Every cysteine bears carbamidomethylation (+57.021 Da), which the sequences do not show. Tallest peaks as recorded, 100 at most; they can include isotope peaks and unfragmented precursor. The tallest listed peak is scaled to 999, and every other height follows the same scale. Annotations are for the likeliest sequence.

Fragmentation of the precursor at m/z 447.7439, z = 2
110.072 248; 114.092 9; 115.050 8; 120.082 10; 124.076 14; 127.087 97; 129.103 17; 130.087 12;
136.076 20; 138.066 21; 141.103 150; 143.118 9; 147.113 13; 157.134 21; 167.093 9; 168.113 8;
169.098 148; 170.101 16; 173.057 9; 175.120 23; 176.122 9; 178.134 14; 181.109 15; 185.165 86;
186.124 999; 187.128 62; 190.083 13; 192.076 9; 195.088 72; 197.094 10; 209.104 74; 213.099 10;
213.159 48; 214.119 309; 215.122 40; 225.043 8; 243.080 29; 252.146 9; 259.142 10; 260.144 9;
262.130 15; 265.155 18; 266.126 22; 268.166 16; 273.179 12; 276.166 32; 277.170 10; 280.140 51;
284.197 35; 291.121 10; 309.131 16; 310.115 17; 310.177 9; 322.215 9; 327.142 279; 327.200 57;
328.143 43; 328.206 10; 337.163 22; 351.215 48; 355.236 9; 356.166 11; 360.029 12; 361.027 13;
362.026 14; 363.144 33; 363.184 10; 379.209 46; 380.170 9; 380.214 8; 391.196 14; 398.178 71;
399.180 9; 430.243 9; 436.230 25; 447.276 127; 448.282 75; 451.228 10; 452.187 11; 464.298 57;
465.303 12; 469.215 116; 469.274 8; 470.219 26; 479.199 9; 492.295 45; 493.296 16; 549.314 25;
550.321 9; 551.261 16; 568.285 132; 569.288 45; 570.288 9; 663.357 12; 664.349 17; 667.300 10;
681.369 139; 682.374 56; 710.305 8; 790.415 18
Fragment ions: 110.072 is imm. H, 115.050 is y1-H2O, 167.093 is internal HG-CO, 173.057 is y2-NH3, 181.109 is internal AH-CO, 185.165 is internal VI-CO, 186.124 is a2, 187.128 is a2 M+1, 190.083 is y2, 195.088 is internal HG, 197.094 is b2-NH3, 209.104 is internal AH, 213.159 is internal VI, 214.119 is b2, 215.122 is b2 M+1, 266.126 is internal AHG, 280.140 is internal AAH, 284.197 is internal IVA, 309.131 is y3-H2O, 310.115 is y3-NH3, 310.177 is b3-NH3, 327.142 is y3, 327.200 is b3, 328.143 is y3 M+1, 328.206 is b3 M+1, 337.163 is internal AAHG, 355.236 is internal IVAA, 379.209 is internal VAAH, 380.170 is y4-H2O, 380.214 is internal VAAH M+1, 398.178 is y4, 399.180 is y4 M+1, 452.187 is y5-NH3, 469.215 is y5, 470.219 is y5 M+1, 551.261 is y6-NH3, 568.285 is y6, 569.288 is y6 M+1, 570.288 is y6 M+2, 681.369 is y7, 682.374 is y7 M+1
Best hit: NVIVAAHGN (prob. 99%)
Modifications: none | Elemental formula: C38H63N13O12 | Calculated monoisotopic mass: 893.4719 Da | Precursor error: +1.5 ppm | Matched intensity: 69% | Backbone bonds with an ion: 6 of 8 | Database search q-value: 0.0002 | Neutral mass: 893.473 Da | Residues the ladder does not order: N1-V2, G8-N9

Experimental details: Peptides were produced with trypsin as the protease. The instrument in this experiment was Q Exactive HF; ions were fragmented by HCD.